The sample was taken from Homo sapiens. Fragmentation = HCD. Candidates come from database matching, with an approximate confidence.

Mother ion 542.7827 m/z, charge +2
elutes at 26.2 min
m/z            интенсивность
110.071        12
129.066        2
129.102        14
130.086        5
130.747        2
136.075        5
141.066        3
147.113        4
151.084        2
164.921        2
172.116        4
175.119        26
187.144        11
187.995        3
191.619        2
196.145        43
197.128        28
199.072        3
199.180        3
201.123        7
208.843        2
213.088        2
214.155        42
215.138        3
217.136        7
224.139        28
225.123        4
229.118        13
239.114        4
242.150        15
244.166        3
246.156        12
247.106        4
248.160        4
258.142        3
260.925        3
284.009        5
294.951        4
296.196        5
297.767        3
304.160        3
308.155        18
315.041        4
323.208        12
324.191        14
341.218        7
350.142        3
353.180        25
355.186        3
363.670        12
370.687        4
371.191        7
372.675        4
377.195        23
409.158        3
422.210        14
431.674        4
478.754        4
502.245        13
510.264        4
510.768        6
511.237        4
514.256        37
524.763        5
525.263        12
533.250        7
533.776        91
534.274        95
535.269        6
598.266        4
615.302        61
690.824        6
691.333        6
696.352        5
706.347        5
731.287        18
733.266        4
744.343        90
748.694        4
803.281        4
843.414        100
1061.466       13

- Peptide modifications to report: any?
  Nope.

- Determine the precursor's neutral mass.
  The calculation (m/z − 1.00728) × 2 returns 1083.551 Da.

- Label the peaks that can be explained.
  843.414 is y7; 534.274 is parent-H2O++ M+1; 533.776 is parent-H2O++; 744.343 is y6; 615.302 is y5; 214.155 is a2; 514.256 is y4; 224.139 is b2-H2O; 175.119 is y1; 377.195 is y3; 308.155 is y5++; 242.150 is b2; 422.210 is y7++; 324.191 is b3-NH3; 229.118 is internal-VE; 246.156 is y2; 363.670 is y6-H2O++; 323.208 is b3-H2O; 110.071 is immonium H; 201.123 is internal-VE-CO; 341.218 is b3; 372.675 is y6++; 239.114 is internal-TH; 478.754 is y8++; 225.123 is b2-NH3

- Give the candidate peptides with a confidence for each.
  #1 QLVETHMAR: 99%

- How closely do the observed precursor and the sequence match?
  The expected m/z is 542.7820, making the error +1.2 ppm.

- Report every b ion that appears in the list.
  b2 and b3.